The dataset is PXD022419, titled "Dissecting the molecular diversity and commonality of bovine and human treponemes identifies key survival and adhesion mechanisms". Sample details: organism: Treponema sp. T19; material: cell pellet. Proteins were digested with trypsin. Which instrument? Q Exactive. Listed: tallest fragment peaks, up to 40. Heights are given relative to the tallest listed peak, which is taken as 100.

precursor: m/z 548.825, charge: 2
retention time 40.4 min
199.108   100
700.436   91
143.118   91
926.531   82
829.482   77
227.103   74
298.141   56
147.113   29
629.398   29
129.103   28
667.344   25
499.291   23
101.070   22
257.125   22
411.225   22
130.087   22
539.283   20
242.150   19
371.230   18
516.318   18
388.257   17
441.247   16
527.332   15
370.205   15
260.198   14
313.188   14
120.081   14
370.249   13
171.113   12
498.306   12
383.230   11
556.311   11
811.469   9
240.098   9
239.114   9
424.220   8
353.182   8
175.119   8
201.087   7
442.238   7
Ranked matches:
1) AVPEALQQIK, probability 0.99
PTMs: none | Matched intensity: 90% | Bond coverage: 8 of 9 | Protein: KaiC-like domain-containing protein (HMPREF9195_00760, A0AA87NS20) | Residues: 142-151 | Precursor neutral mass: 1095.635 Da
Ions assigned:
199.108   100 <int. PE-CO>
700.436   91 <y6>
143.118   91 <a2>
926.531   82 <y8>
829.482   77 <y7>
227.103   74 <int. PE>
298.141   56 <int. PEA>
147.113   29 <y1>
629.398   29 <y5>
129.103   28 <y1-H2O>
667.344   25 <int. PEALQQ>
499.291   23 <y4-NH3>
101.070   22 <Imm-Q>
257.125   22 <int. QQ>
411.225   22 <int. PEAL>
130.087   22 <y1-NH3>
539.283   20 <int. PEALQ>
242.150   19 <int. LQ>
371.230   18 <y3-NH3>
516.318   18 <y4>
388.257   17 <y3>
441.247   16 <int. ALQQ>
527.332   15 <unknown>
370.205   15 <unknown>
260.198   14 <y2>
313.188   14 <int. ALQ>
120.081   14 <unknown>
370.249   13 <y3-H2O>
171.113   12 <b2>
498.306   12 <y4-H2O>
383.230   11 <unknown>
556.311   11 <unknown>
811.469   9 <y7-H2O>
240.098   9 <unknown>
239.114   9 <unknown>
424.220   8 <unknown>
353.182   8 <unknown>
175.119   8 <unknown>
201.087   7 <int. EA>
442.238   7 <unknown>